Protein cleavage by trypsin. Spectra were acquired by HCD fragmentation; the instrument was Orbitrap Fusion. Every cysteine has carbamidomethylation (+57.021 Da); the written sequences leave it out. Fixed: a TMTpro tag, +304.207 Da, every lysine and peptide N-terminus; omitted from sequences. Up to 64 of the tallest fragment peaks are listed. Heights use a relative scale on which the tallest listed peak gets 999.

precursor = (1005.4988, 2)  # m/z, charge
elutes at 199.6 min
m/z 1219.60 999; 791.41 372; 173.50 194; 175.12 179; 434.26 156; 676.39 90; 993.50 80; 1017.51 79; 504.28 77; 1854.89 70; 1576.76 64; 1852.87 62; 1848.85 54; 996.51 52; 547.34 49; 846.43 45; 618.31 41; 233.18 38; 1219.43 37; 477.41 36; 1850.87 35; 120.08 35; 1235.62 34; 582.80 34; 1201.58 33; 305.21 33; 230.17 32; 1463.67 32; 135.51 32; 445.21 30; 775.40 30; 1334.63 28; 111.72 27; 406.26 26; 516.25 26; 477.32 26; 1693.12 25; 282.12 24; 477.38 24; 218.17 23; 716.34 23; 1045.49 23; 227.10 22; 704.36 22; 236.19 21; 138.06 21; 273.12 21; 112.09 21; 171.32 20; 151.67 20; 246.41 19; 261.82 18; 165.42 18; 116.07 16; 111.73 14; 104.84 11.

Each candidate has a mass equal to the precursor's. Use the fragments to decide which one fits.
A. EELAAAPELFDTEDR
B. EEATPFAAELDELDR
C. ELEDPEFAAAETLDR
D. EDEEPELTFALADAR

Option C: ELEDPEFAAAETLDR.

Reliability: 0.90
Labelled peaks: R-NH3 immonium at 112.09 | F immonium at 120.08 | y1 at 175.12 | int. PE at 227.10 | y2-NH3 at 273.12 | cleaved tag at 305.21 | a1 at 406.26 | b1 at 434.26 | int. PEFA at 445.21 | y4 at 504.28 | int. PEFAA at 516.25 | b2 at 547.34 | b3 at 676.39 | y6 at 704.36 | y7 at 775.40 | b4 at 791.41 | y8 at 846.43 | y9 at 993.50 | p-H2O(2+) at 996.51 | b6 at 1017.51 | y11-H2O at 1201.58 | y11 at 1219.60 | b8 at 1235.62 | y12 at 1334.63 | y13 at 1463.67 | y14 at 1576.76